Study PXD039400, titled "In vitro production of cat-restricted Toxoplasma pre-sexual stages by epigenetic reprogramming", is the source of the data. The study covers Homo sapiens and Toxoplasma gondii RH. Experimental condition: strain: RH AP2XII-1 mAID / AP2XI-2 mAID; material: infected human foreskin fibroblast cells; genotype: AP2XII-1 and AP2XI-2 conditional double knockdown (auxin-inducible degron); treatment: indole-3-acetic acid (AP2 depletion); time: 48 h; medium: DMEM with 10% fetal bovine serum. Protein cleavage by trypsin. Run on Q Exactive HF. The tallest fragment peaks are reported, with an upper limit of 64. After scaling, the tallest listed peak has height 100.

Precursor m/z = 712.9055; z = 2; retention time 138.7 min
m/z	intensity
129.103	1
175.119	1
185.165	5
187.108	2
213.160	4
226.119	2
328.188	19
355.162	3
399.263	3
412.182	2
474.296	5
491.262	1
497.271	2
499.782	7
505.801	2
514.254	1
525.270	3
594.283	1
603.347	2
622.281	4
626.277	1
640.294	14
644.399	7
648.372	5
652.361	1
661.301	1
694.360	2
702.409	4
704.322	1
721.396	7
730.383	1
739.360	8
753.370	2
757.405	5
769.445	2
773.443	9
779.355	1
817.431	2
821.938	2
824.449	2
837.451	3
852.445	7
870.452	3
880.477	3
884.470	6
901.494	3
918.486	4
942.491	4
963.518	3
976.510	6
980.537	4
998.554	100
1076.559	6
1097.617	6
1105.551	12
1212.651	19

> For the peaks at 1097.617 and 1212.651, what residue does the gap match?
Observed 115.034, residue mass 115.027, matched to aspartate (D).

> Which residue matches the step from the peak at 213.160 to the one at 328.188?
Observed 115.028, residue mass 115.027, matched to aspartate (D).

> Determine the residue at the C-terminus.
K, that is, lysine.

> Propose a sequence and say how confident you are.
LVDVPQEGIDVLK
Match probability: 0.99

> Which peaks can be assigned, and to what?
y4 474.30
y6 +GI 644.40
y7 +E 773.44
y8 +Q 901.49
y9 +P 998.55
y9²⁺ 499.78
y10 +V 1097.62
y11 +D 1212.65
b2 +LV 213.16
b3 +D 328.19
y1-H2O 129.10
y8-NH3 884.47
y9-H2O 980.54
a2 185.17
PQ internal 226.12
PQE internal 355.16
PQEG internal 412.18
PQEGI internal 525.27
PQEGID internal 640.29

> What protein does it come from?
PPP4R2 (BN1205_080900, V4Z045, Toxoplasma gondii), residues 159 to 171.

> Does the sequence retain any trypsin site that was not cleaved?
No, none.

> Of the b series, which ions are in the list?
b2 and b3.

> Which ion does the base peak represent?
The identity of the m/z 998.554 peak is y9: the last 9 residues (PQEGIDVLK), charge 1+.